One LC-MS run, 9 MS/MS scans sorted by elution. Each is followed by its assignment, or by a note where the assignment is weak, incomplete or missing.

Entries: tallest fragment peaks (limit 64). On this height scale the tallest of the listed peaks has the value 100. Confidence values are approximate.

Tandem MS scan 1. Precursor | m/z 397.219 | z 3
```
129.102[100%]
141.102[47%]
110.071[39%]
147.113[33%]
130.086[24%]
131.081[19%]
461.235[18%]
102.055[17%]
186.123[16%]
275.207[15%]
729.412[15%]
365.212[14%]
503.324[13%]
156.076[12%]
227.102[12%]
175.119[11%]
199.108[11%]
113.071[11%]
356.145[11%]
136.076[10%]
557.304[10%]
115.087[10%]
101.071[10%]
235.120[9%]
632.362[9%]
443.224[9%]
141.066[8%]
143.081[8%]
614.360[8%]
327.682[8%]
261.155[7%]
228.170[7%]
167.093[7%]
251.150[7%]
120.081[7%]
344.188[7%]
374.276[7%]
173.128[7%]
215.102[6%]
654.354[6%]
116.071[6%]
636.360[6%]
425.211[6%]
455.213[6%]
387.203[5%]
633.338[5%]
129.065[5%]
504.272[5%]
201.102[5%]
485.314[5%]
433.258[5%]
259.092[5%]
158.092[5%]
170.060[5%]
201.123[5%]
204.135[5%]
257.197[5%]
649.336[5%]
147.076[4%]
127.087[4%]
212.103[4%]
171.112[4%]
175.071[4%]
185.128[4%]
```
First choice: [Carbamidomethyl]-KSSTPEEVKK (fairly high, 85%)
Matched intensity: 43%
Explained peaks:
```
129.102[100%] "y1-H2O"
141.102[47%] "?"
110.071[39%] "?"
147.113[33%] "y1"
130.086[24%] "y1-NH3"
131.081[19%] "?"
461.235[18%] "b4"
102.055[17%] "imm(E)"
186.123[16%] "b1"
275.207[15%] "y2"
729.412[15%] "y6"
365.212[14%] "y6++"
503.324[13%] "y4"
156.076[12%] "?"
227.102[12%] "?"
175.119[11%] "?"
199.108[11%] "?"
113.071[11%] "?"
356.145[11%] "int. PEE"
136.076[10%] "?"
557.304[10%] "?"
115.087[10%] "?"
101.071[10%] "?"
235.120[9%] "?"
632.362[9%] "y5"
443.224[9%] "b4-H2O"
141.066[8%] "?"
143.081[8%] "?"
614.360[8%] "?"
327.682[8%] "?"
261.155[7%] "?"
228.170[7%] "?"
167.093[7%] "?"
251.150[7%] "?"
120.081[7%] "?"
344.188[7%] "?"
374.276[7%] "y3"
173.128[7%] "?"
215.102[6%] "?"
654.354[6%] "?"
116.071[6%] "?"
636.360[6%] "?"
425.211[6%] "?"
455.213[6%] "int. PEEV"
387.203[5%] "?"
633.338[5%] "?"
129.065[5%] "?"
504.272[5%] "?"
201.102[5%] "?"
485.314[5%] "?"
433.258[5%] "?"
259.092[5%] "?"
158.092[5%] "?"
170.060[5%] "?"
201.123[5%] "?"
204.135[5%] "?"
257.197[5%] "y2-H2O"
649.336[5%] "?"
147.076[4%] "?"
127.087[4%] "?"
212.103[4%] "?"
171.112[4%] "?"
175.071[4%] "?"
185.128[4%] "?"
```

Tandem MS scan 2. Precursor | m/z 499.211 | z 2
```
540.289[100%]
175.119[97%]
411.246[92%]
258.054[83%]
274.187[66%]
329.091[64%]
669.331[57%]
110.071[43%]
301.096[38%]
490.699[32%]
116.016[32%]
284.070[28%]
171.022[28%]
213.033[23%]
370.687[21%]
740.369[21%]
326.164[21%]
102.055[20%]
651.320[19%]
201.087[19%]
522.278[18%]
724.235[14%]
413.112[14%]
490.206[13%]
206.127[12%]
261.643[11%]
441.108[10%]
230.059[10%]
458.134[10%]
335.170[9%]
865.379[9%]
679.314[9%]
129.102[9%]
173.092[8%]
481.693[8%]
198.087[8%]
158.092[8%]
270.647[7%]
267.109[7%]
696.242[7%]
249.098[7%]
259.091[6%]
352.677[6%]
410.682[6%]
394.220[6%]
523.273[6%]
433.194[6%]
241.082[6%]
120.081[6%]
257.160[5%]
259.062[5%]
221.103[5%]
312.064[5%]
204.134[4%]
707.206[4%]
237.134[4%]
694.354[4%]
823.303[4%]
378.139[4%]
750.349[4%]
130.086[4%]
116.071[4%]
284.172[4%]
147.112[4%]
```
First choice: C[Pyro-carbamidomethyl]NAEEHVR (medium, 75%)
Explained peaks:
```
540.289[100%] "y4"
175.119[97%] "y1"
411.246[92%] "y3"
258.054[83%] "b2"
274.187[66%] "y2"
329.091[64%] "b3"
669.331[57%] "y5"
110.071[43%] "imm(H)"
301.096[38%] "a3"
490.699[32%] "prec-NH3++"
116.016[32%] "a1"
284.070[28%] "?"
171.022[28%] "?"
213.033[23%] "?"
370.687[21%] "y6++"
740.369[21%] "y6"
326.164[21%] "y5-H2O++"
102.055[20%] "imm(E)"
651.320[19%] "y5-H2O"
201.087[19%] "int. AE"
522.278[18%] "y4-H2O"
724.235[14%] "b6"
413.112[14%] "?"
490.206[13%] "prec-H2O++"
206.127[12%] "?"
261.643[11%] "y4-H2O++"
441.108[10%] "b4-NH3"
230.059[10%] "a2"
458.134[10%] "b4"
335.170[9%] "y5++"
865.379[9%] "?"
679.314[9%] "?"
129.102[9%] "?"
173.092[8%] "int. AE-CO"
481.693[8%] "?"
198.087[8%] "?"
158.092[8%] "y1-NH3"
270.647[7%] "y4++"
267.109[7%] "int. EH"
696.242[7%] "a6"
249.098[7%] "int. EH-H2O"
259.091[6%] "int. EE"
352.677[6%] "?"
410.682[6%] "?"
394.220[6%] "y3-NH3"
523.273[6%] "?"
433.194[6%] "?"
241.082[6%] "int. EE-H2O"
120.081[6%] "?"
257.160[5%] "y2-NH3"
259.062[5%] "?"
221.103[5%] "?"
312.064[5%] "b3-NH3"
204.134[4%] "?"
707.206[4%] "b6-NH3"
237.134[4%] "int. HV"
694.354[4%] "?"
823.303[4%] "b7"
378.139[4%] "?"
750.349[4%] "?"
130.086[4%] "?"
116.071[4%] "?"
284.172[4%] "?"
147.112[4%] "?"
```

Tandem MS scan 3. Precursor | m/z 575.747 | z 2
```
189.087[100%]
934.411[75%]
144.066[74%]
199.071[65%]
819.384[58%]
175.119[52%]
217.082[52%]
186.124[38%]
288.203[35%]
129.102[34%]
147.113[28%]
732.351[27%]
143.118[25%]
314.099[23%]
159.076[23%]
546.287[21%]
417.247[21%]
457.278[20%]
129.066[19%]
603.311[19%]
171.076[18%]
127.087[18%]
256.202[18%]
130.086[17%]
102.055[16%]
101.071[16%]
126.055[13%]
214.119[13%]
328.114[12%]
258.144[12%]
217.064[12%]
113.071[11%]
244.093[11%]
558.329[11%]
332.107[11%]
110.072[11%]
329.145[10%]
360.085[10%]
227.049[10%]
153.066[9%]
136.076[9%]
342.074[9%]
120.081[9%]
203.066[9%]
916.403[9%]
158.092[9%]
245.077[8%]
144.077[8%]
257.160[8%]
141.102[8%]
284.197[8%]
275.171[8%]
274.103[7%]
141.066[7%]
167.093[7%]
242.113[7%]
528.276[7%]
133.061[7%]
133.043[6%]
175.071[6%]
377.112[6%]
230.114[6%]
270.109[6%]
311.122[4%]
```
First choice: DTDSE[Carbamidomethyl]EEIR (medium, 65%); DTDSEE[Carbamidomethyl]EIR (very low, 10%)
These differ only in where the modification sits.
Explained peaks, assuming the first:
```
189.087[100%] "a2"
934.411[75%] "y7"
144.066[74%] "?"
199.071[65%] "b2-H2O"
819.384[58%] "y6"
175.119[52%] "y1"
217.082[52%] "b2"
186.124[38%] "?"
288.203[35%] "y2"
129.102[34%] "?"
147.113[28%] "?"
732.351[27%] "y5"
143.118[25%] "?"
314.099[23%] "b3-H2O"
159.076[23%] "?"
546.287[21%] "y4"
417.247[21%] "y3"
457.278[20%] "?"
129.066[19%] "?"
603.311[19%] "?"
171.076[18%] "?"
127.087[18%] "?"
256.202[18%] "?"
130.086[17%] "?"
102.055[16%] "imm(E)"
101.071[16%] "?"
126.055[13%] "?"
214.119[13%] "?"
328.114[12%] "?"
258.144[12%] "?"
217.064[12%] "?"
113.071[11%] "?"
244.093[11%] "?"
558.329[11%] "?"
332.107[11%] "b3"
110.072[11%] "?"
329.145[10%] "?"
360.085[10%] "?"
227.049[10%] "?"
153.066[9%] "?"
136.076[9%] "?"
342.074[9%] "?"
120.081[9%] "?"
203.066[9%] "int. DS"
916.403[9%] "y7-H2O"
158.092[9%] "y1-NH3"
245.077[8%] "?"
144.077[8%] "?"
257.160[8%] "?"
141.102[8%] "?"
284.197[8%] "?"
275.171[8%] "?"
274.103[7%] "int. SE[Carbamidomethyl]"
141.066[7%] "?"
167.093[7%] "?"
242.113[7%] "?"
528.276[7%] "y4-H2O"
133.061[7%] "?"
133.043[6%] "?"
175.071[6%] "int. DS-CO"
377.112[6%] "?"
230.114[6%] "?"
270.109[6%] "?"
311.122[4%] "?"
```

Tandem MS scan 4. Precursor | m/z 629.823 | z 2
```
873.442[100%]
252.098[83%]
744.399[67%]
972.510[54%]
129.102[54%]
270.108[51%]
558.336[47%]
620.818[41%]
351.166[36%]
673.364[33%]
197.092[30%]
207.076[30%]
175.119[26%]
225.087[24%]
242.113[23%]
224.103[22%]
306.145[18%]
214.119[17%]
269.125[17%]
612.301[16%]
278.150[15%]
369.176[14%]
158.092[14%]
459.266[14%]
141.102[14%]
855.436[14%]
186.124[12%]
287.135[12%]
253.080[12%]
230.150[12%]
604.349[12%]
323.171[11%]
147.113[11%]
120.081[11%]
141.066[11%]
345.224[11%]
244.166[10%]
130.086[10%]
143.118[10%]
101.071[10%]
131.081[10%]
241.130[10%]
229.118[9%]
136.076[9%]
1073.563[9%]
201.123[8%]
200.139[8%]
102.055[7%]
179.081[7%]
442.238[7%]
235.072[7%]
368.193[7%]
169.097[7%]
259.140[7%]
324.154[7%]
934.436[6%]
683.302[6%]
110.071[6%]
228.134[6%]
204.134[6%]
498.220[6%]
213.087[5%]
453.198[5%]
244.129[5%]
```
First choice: [Carbamidomethyl]-QTVEADVNGLR (medium, 70%)
Explained peaks:
```
873.442[100%] "y8"
252.098[83%] "?"
744.399[67%] "y7"
972.510[54%] "y9"
129.102[54%] "?"
270.108[51%] "b2-NH3"
558.336[47%] "y5"
620.818[41%] "prec-H2O++"
351.166[36%] "?"
673.364[33%] "y6"
197.092[30%] "?"
207.076[30%] "?"
175.119[26%] "y1"
225.087[24%] "?"
242.113[23%] "?"
224.103[22%] "?"
306.145[18%] "?"
214.119[17%] "int. VN"
269.125[17%] "b2-H2O"
612.301[16%] "?"
278.150[15%] "?"
369.176[14%] "b3-NH3"
158.092[14%] "a1"
459.266[14%] "y4"
141.102[14%] "?"
855.436[14%] "y8-H2O"
186.124[12%] "int. VN-CO"
287.135[12%] "b2"
253.080[12%] "?"
230.150[12%] "?"
604.349[12%] "?"
323.171[11%] "?"
147.113[11%] "?"
120.081[11%] "?"
141.066[11%] "?"
345.224[11%] "y3"
244.166[10%] "?"
130.086[10%] "?"
143.118[10%] "?"
101.071[10%] "imm(Q)"
131.081[10%] "?"
241.130[10%] "?"
229.118[9%] "int. VE"
136.076[9%] "?"
1073.563[9%] "y10"
201.123[8%] "int. TV"
200.139[8%] "?"
102.055[7%] "imm(E)"
179.081[7%] "?"
442.238[7%] "y4-NH3"
235.072[7%] "?"
368.193[7%] "b3-H2O"
169.097[7%] "?"
259.140[7%] "a2"
324.154[7%] "?"
934.436[6%] "?"
683.302[6%] "b6-H2O"
110.071[6%] "?"
228.134[6%] "?"
204.134[6%] "?"
498.220[6%] "b4-NH3"
213.087[5%] "?"
453.198[5%] "?"
244.129[5%] "?"
```

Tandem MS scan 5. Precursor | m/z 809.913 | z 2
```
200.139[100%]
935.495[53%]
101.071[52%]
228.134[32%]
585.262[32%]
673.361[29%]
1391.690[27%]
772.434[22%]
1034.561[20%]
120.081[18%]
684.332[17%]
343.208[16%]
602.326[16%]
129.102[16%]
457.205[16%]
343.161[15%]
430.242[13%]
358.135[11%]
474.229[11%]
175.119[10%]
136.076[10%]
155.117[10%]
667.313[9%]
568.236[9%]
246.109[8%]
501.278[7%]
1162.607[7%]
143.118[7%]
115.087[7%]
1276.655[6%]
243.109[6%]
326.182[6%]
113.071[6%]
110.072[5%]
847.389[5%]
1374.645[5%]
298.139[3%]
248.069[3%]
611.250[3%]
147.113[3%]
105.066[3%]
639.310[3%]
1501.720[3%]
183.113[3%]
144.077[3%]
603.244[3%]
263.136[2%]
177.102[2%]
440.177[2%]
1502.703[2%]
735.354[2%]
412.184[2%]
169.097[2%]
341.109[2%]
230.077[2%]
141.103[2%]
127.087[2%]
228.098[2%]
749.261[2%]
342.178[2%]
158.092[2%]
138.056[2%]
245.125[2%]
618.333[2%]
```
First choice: [Carbamidomethyl]-AVDNQVYVATASPAR (medium, 65%)
Explained peaks:
```
200.139[100%] "a2"
935.495[53%] "y9"
101.071[52%] "a1"
228.134[32%] "b2"
585.262[32%] "b5"
673.361[29%] "y7"
1391.690[27%] "y13"
772.434[22%] "y8"
1034.561[20%] "y10"
120.081[18%] "?"
684.332[17%] "b6"
343.208[16%] "y3"
602.326[16%] "y6"
129.102[16%] "?"
457.205[16%] "b4"
343.161[15%] "b3"
430.242[13%] "y4"
358.135[11%] "int. DNQ"
474.229[11%] "?"
175.119[10%] "y1"
136.076[10%] "imm(Y)"
155.117[10%] "?"
667.313[9%] "?"
568.236[9%] "b5-NH3"
246.109[8%] "?"
501.278[7%] "y5"
1162.607[7%] "?"
143.118[7%] "?"
115.087[7%] "?"
1276.655[6%] "y12"
243.109[6%] "int. NQ"
326.182[6%] "y3-NH3"
113.071[6%] "?"
110.072[5%] "?"
847.389[5%] "b7"
1374.645[5%] "?"
298.139[3%] "?"
248.069[3%] "?"
611.250[3%] "?"
147.113[3%] "?"
105.066[3%] "?"
639.310[3%] "?"
1501.720[3%] "?"
183.113[3%] "?"
144.077[3%] "?"
603.244[3%] "?"
263.136[2%] "?"
177.102[2%] "?"
440.177[2%] "b4-NH3"
1502.703[2%] "?"
735.354[2%] "?"
412.184[2%] "?"
169.097[2%] "int. PA"
341.109[2%] "?"
230.077[2%] "int. DN"
141.103[2%] "int. PA-CO"
127.087[2%] "?"
228.098[2%] "?"
749.261[2%] "?"
342.178[2%] "int. NQV"
158.092[2%] "y1-NH3"
138.056[2%] "?"
245.125[2%] "?"
618.333[2%] "?"
```

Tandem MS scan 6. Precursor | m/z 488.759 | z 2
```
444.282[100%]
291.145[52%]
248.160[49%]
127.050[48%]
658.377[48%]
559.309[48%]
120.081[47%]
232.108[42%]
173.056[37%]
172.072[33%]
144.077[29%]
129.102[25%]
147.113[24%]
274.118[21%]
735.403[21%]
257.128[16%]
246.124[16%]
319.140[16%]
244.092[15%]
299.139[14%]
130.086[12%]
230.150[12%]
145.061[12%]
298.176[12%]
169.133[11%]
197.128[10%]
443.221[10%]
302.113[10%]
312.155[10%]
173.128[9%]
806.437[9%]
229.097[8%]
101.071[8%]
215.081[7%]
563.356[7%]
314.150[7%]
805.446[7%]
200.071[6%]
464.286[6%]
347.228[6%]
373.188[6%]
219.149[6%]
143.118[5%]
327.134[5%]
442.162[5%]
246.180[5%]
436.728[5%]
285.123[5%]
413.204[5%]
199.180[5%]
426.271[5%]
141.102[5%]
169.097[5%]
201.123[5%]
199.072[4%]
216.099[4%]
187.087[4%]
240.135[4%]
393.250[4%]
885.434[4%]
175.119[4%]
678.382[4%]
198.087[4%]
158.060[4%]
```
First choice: [Carbamidomethyl]-NFVDPVTK (fairly high, 85%)
Matched intensity: 59%
Explained peaks:
```
444.282[100%] "y4"
291.145[52%] "a2"
248.160[49%] "y2"
127.050[48%] "?"
658.377[48%] "y6"
559.309[48%] "y5"
120.081[47%] "imm(F)"
232.108[42%] "?"
173.056[37%] "?"
172.072[33%] "b1"
144.077[29%] "a1"
129.102[25%] "y1-H2O"
147.113[24%] "y1"
274.118[21%] "?"
735.403[21%] "?"
257.128[16%] "?"
246.124[16%] "?"
319.140[16%] "b2"
244.092[15%] "?"
299.139[14%] "?"
130.086[12%] "y1-NH3"
230.150[12%] "y2-H2O"
145.061[12%] "?"
298.176[12%] "int. PVT"
169.133[11%] "int. PV-CO"
197.128[10%] "int. PV"
443.221[10%] "?"
302.113[10%] "b2-NH3"
312.155[10%] "int. VDP"
173.128[9%] "int. VT-CO"
806.437[9%] "?"
229.097[8%] "?"
101.071[8%] "?"
215.081[7%] "?"
563.356[7%] "?"
314.150[7%] "?"
805.446[7%] "y7"
200.071[6%] "?"
464.286[6%] "?"
347.228[6%] "y3"
373.188[6%] "?"
219.149[6%] "?"
143.118[5%] "?"
327.134[5%] "?"
442.162[5%] "?"
246.180[5%] "?"
436.728[5%] "?"
285.123[5%] "?"
413.204[5%] "int. DPVT"
199.180[5%] "?"
426.271[5%] "y4-H2O"
141.102[5%] "?"
169.097[5%] "?"
201.123[5%] "int. VT"
199.072[4%] "?"
216.099[4%] "?"
187.087[4%] "?"
240.135[4%] "?"
393.250[4%] "?"
885.434[4%] "?"
175.119[4%] "?"
678.382[4%] "?"
198.087[4%] "?"
158.060[4%] "?"
```

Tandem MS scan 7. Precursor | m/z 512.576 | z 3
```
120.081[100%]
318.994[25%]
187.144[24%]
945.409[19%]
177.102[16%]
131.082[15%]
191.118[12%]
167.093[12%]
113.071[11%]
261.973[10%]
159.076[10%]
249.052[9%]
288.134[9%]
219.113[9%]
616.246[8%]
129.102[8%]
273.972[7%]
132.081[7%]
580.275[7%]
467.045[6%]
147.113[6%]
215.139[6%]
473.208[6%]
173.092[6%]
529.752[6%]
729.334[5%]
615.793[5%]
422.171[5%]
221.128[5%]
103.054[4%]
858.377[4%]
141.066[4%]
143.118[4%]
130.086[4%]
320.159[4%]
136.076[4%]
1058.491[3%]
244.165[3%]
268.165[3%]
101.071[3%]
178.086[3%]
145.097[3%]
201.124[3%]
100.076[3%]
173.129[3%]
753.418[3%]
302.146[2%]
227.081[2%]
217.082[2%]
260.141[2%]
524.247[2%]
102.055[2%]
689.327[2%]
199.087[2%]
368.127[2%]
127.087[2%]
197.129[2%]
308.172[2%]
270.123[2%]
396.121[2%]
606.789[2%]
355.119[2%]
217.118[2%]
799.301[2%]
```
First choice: GTFATLSELH[Carbamidomethyl]C[Carbamidomethyl]DK (fairly high, 90%)
Matched intensity: 66%
Explained peaks:
```
120.081[100%] "imm(F)"
318.994[25%] "?"
187.144[24%] "int. TL-CO"
945.409[19%] "y7"
177.102[16%] "?"
131.082[15%] "a2"
191.118[12%] "int. FA-CO"
167.093[12%] "?"
113.071[11%] "?"
261.973[10%] "?"
159.076[10%] "b2"
249.052[9%] "?"
288.134[9%] "b3-H2O"
219.113[9%] "int. FA"
616.246[8%] "y4"
129.102[8%] "y1-H2O"
273.972[7%] "?"
132.081[7%] "?"
580.275[7%] "y9++"
467.045[6%] "?"
147.113[6%] "y1"
215.139[6%] "int. TL"
473.208[6%] "y7++"
173.092[6%] "int. AT"
529.752[6%] "y8++"
729.334[5%] "y5"
615.793[5%] "y10++"
422.171[5%] "y3"
221.128[5%] "?"
103.054[4%] "?"
858.377[4%] "y6"
141.066[4%] "b2-H2O"
143.118[4%] "?"
130.086[4%] "y1-NH3"
320.159[4%] "int. TFA"
136.076[4%] "?"
1058.491[3%] "y8"
244.165[3%] "?"
268.165[3%] "?"
101.071[3%] "?"
178.086[3%] "?"
145.097[3%] "int. AT-CO"
201.124[3%] "int. LS"
100.076[3%] "?"
173.129[3%] "int. LS-CO"
753.418[3%] "?"
302.146[2%] "?"
227.081[2%] "?"
217.082[2%] "int. SE"
260.141[2%] "?"
524.247[2%] "int. SELH[Carbamidomethyl]"
102.055[2%] "imm(E)"
689.327[2%] "y11++"
199.087[2%] "?"
368.127[2%] "?"
127.087[2%] "?"
197.129[2%] "int. TL-H2O"
308.172[2%] "int. LH[Carbamidomethyl]"
270.123[2%] "?"
396.121[2%] "?"
606.789[2%] "y10-H2O++"
355.119[2%] "int. H[Carbamidomethyl]C[Carbamidomethyl]"
217.118[2%] "?"
799.301[2%] "?"
```

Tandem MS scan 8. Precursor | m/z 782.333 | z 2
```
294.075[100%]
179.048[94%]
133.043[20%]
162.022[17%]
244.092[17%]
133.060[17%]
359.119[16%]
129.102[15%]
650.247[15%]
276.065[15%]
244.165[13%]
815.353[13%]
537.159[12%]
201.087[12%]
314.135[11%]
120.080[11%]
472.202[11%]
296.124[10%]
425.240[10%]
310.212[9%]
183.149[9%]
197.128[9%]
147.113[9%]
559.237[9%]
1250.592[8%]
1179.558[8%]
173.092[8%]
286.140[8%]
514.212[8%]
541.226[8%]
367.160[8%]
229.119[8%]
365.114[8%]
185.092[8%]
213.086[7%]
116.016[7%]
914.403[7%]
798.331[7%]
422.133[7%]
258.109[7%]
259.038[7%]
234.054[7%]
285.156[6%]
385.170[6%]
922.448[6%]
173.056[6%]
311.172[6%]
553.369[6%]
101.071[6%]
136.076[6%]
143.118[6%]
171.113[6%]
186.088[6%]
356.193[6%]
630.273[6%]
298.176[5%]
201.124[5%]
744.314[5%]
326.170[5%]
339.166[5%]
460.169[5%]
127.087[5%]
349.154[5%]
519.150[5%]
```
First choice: AEGSDVANAVLDGADC[Carbamidomethyl] (high, 99%)
Matched intensity: 61%
Explained peaks:
```
294.075[100%] "y2"
179.048[94%] "y1"
133.043[20%] "imm(C(cam))"
162.022[17%] "?"
244.092[17%] "int. DGA"
133.060[17%] "?"
359.119[16%] "int. DGAD"
129.102[15%] "?"
650.247[15%] "y6"
276.065[15%] "y2-H2O"
244.165[13%] "?"
815.353[13%] "b9"
537.159[12%] "y5"
201.087[12%] "b2"
314.135[11%] "?"
120.080[11%] "?"
472.202[11%] "?"
296.124[10%] "?"
425.240[10%] "?"
310.212[9%] "?"
183.149[9%] "?"
197.128[9%] "?"
147.113[9%] "?"
559.237[9%] "b6"
1250.592[8%] "?"
1179.558[8%] "?"
173.092[8%] "a2"
286.140[8%] "int. DVA"
514.212[8%] "?"
541.226[8%] "b6-H2O"
367.160[8%] "?"
229.119[8%] "int. LD"
365.114[8%] "y3"
185.092[8%] "?"
213.086[7%] "?"
116.016[7%] "?"
914.403[7%] "?"
798.331[7%] "b9-NH3"
422.133[7%] "y4"
258.109[7%] "b3"
259.038[7%] "?"
234.054[7%] "?"
285.156[6%] "int. VAN"
385.170[6%] "?"
922.448[6%] "?"
173.056[6%] "int. DG"
311.172[6%] "?"
553.369[6%] "?"
101.071[6%] "?"
136.076[6%] "?"
143.118[6%] "int. VA-CO"
171.113[6%] "int. VA"
186.088[6%] "int. AN"
356.193[6%] "int. VANA"
630.273[6%] "b7"
298.176[5%] "?"
201.124[5%] "int. LD-CO"
744.314[5%] "b8"
326.170[5%] "?"
339.166[5%] "?"
460.169[5%] "b5"
127.087[5%] "?"
349.154[5%] "?"
519.150[5%] "y5-H2O"
```

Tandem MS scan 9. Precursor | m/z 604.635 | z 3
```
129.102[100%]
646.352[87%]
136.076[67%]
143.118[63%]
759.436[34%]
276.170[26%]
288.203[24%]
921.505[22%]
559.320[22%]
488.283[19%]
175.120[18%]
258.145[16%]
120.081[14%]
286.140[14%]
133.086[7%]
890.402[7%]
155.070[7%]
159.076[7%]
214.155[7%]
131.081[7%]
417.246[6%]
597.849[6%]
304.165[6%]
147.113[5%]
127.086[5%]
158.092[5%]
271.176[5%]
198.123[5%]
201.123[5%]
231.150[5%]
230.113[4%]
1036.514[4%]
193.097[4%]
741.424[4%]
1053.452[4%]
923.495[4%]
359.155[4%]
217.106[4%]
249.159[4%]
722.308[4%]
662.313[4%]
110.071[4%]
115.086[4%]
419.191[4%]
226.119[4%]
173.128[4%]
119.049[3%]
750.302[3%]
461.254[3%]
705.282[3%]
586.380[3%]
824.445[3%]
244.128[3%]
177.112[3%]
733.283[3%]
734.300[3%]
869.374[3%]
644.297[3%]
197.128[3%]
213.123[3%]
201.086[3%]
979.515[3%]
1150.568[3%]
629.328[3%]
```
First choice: [Carbamidomethyl]-VFDKDGNGYISAAELR (medium, 75%)
Explained peaks:
```
129.102[100%] "a1"
646.352[87%] "y6"
136.076[67%] "imm(Y)"
143.118[63%] "?"
759.436[34%] "y7"
276.170[26%] "a2"
288.203[24%] "y2"
921.505[22%] "?"
559.320[22%] "y5"
488.283[19%] "y4"
175.120[18%] "y1"
258.145[16%] "?"
120.081[14%] "imm(F)"
286.140[14%] "?"
133.086[7%] "?"
890.402[7%] "b8"
155.070[7%] "?"
159.076[7%] "int. SA"
214.155[7%] "?"
131.081[7%] "int. SA-CO"
417.246[6%] "y3"
597.849[6%] "?"
304.165[6%] "b2"
147.113[5%] "?"
127.086[5%] "?"
158.092[5%] "y1-NH3"
271.176[5%] "y2-NH3"
198.123[5%] "?"
201.123[5%] "int. IS"
231.150[5%] "?"
230.113[4%] "int. SAA"
1036.514[4%] "?"
193.097[4%] "?"
741.424[4%] "y7-H2O"
1053.452[4%] "b9"
923.495[4%] "?"
359.155[4%] "int. DKD"
217.106[4%] "?"
249.159[4%] "?"
722.308[4%] "?"
662.313[4%] "b5"
110.071[4%] "?"
115.086[4%] "?"
419.191[4%] "b3"
226.119[4%] "?"
173.128[4%] "int. IS-CO"
119.049[3%] "?"
750.302[3%] "?"
461.254[3%] "?"
705.282[3%] "?"
586.380[3%] "?"
824.445[3%] "?"
244.128[3%] "int. DK"
177.112[3%] "?"
733.283[3%] "?"
734.300[3%] "?"
869.374[3%] "?"
644.297[3%] "b5-H2O"
197.128[3%] "?"
213.123[3%] "?"
201.086[3%] "int. AE"
979.515[3%] "y9"
1150.568[3%] "?"
629.328[3%] "y6-NH3"
```

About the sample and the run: Sample from Homo sapiens. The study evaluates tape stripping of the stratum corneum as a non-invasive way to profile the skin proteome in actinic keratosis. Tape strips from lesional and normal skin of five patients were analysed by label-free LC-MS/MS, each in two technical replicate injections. Enzyme used for proteolysis: trypsin. Spectra were acquired by HCD fragmentation; the instrument was Q Exactive.